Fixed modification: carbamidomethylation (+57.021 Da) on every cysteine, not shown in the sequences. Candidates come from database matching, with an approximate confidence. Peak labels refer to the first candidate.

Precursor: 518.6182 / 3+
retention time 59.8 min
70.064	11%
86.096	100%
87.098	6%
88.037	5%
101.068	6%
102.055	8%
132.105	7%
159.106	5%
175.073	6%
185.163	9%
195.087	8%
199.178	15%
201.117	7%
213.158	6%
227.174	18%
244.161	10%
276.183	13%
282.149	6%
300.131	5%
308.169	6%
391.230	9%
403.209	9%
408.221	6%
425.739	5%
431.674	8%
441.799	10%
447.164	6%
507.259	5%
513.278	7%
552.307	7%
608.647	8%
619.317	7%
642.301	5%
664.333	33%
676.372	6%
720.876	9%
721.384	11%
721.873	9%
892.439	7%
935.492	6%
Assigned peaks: 244.161 (y_2 +PK); 391.230 (y_3 +F); 676.372 (y_6 +GLD); 403.209 (y_7(2+) +E); 892.439 (y_8 +S); 664.333 (y_12(2+)); 720.876 (y_13(2+) +L); 227.174 (b_2 +LL); 935.492 (b_9); 199.178 (a_2); 195.087 (int GH); 308.169 (int LGH); 70.064 (imm. P); 86.096 (imm. L/I); 102.055 (imm. E); 87.098 (imm. L/I 13C); 721.384 (y_13(2+) 13C)
Peptide call: LLGHLQSEGLDFPK - 99%
Elemental formula: C71H112N18O21
Bonds covered: 8 of 13
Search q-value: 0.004
Protein: Acetohydroxy-acid reductoisomerase (L484_004803, W9R9X3)
Neutral mass: 1552.833 Da
Termini: one end was not made by the enzyme
Order not fixed by the main ion series: G3-Q6, L10-D11, P13-K14

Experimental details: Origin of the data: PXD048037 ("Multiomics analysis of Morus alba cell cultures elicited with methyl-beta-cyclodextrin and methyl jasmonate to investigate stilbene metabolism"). Sample species: Morus alba. Sample conditions: material: suspension culture cells; extract: total protein, phenol extraction, tryptic digest; time: 24 h. Proteins were digested with trypsin. Instrument used: 6550 iFunnel Q-TOF LC/MS. Fragmentation used: CID.